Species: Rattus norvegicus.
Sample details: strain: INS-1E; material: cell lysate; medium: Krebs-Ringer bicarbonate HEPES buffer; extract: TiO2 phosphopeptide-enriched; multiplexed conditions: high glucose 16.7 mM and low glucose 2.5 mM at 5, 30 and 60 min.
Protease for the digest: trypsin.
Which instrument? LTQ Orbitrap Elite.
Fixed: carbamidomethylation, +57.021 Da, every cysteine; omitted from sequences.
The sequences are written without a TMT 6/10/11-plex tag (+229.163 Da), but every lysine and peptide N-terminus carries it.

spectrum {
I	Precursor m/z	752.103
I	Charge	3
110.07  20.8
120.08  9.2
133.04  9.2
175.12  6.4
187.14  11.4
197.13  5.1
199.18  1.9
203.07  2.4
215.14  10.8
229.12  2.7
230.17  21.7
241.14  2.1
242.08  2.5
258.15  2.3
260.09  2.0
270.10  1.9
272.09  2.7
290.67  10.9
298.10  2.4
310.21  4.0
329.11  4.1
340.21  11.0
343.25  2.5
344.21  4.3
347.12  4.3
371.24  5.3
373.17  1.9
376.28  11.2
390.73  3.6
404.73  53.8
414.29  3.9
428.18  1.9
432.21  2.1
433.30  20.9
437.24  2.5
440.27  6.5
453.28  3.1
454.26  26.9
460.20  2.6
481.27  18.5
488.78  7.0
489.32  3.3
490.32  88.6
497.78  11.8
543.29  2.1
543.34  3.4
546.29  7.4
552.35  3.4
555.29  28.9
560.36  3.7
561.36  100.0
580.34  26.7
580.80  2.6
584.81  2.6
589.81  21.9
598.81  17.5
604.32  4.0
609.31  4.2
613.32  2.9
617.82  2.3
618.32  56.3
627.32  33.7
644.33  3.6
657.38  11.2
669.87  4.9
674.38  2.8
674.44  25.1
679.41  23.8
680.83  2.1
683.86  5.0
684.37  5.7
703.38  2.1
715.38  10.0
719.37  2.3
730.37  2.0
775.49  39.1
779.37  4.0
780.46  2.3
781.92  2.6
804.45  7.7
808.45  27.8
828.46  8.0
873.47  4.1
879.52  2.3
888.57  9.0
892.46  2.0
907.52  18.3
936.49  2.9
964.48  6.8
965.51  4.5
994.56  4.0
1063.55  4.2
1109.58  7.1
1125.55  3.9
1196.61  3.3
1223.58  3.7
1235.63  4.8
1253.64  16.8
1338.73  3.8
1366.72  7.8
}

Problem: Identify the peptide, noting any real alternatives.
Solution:
1. NHVVEVSDSGLITIAGGK, 0.99

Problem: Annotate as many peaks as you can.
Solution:
| m/z | ion |
|---|---|
| 110.07 | imm(H) |
| 187.14 | IT-CO internal |
| 197.13 | IT-H2O internal |
| 203.07 | SD internal |
| 215.14 | IT internal |
| 229.12 | VE internal |
| 230.17 | tag ion |
| 241.14 | b2++ |
| 242.08 | DSG-H2O internal |
| 258.15 | SGL internal |
| 260.09 | DSG internal |
| 290.67 | b3++ |
| 340.21 | b4++ |
| 344.21 | b1 |
| 347.12 | SDSG internal |
| 373.17 | DSGL internal |
| 376.28 | y1 |
| 404.73 | b5++ |
| 433.30 | y2 |
| 453.28 | a2 |
| 454.26 | b6++ |
| 481.27 | b2 |
| 488.78 | b7-H2O++ |
| 490.32 | y3 |
| 497.78 | b7++ |
| 546.29 | b8-H2O++ |
| 552.35 | a3 |
| 555.29 | b8++ |
| 561.36 | y4 |
| 580.34 | b3 |
| 589.81 | b9-H2O++ |
| 598.81 | b9++ |
| 618.32 | b10-H2O++ |
| 627.32 | b10++ |
| 674.44 | y5 |
| 679.41 | b4 |
| 683.86 | b11++ |
| 684.37 | b11++ isotope |
| 775.49 | y6 |
| 780.46 | a5 |
| 781.92 | b13-H2O++ |
| 808.45 | b5 |
| 879.52 | a6 |
| 888.57 | y7 |
| 907.52 | b6 |
| 994.56 | b7 |
| 1109.58 | b8 |
| 1196.61 | b9 |
| 1235.63 | b10-H2O |
| 1253.64 | b10 |
| 1338.73 | a11 |
| 1366.72 | b11 |

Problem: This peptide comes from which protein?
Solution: Glycerol-3-phosphate dehydrogenase, mitochondrial (Gpd2, P35571), residues 419 to 436.

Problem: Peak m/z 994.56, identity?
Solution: m/z 994.56 corresponds to b7, i.e. the first 7 residues (NHVVEVS), charge 1+.

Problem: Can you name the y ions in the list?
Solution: y1, y2, y3, y4, y5, y6 and y7.

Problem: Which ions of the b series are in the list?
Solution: b1, b2, b3, b4, b5, b6, b7, b8, b9, b10 and b11.